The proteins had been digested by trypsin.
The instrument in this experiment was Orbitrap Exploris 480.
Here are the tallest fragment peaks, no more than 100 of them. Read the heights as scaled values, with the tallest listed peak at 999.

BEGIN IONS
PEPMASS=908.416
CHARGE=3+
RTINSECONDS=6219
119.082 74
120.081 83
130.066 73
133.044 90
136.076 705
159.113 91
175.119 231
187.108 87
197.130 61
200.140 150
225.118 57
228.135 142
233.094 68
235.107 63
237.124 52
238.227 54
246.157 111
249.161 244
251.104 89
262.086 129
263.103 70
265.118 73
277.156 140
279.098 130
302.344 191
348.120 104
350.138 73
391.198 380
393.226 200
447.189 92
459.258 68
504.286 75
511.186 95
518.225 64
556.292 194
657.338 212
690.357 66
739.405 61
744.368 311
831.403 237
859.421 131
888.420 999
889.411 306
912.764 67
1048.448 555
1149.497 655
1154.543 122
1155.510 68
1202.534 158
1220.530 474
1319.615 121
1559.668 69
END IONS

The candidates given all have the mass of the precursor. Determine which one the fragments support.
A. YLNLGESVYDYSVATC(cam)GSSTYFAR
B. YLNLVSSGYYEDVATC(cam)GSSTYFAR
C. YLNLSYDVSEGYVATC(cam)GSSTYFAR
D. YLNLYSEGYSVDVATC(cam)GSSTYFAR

Option A, YLNLGESVYDYSVATC(cam)GSSTYFAR.

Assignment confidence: 99%
Assignments: 888.420 y8, 136.076 imm(Y), 1149.497 y10, 1048.448 y9, 1220.530 y11, 391.198 b3, 744.368 y6, 249.161 a2, 831.403 y7, 175.119 y1, 657.338 y5, 393.226 y3, 556.292 y4, 1202.534 y11-18, 200.140 internal LN-28, 228.135 internal LN, 277.156 b2, 859.421 b8-17, 279.098 internal YD, 262.086 internal TC(cam), 1154.543 b10, 1319.615 y12, 246.157 y2, 159.113 internal SV-28, 133.044 imm(C(cam)), 251.104 internal YS, 187.108 internal SV, 120.081 imm(F), 504.286 b4, 265.118 internal TY, 233.094 internal YS-18, 690.357 b6, 237.124 internal TY-28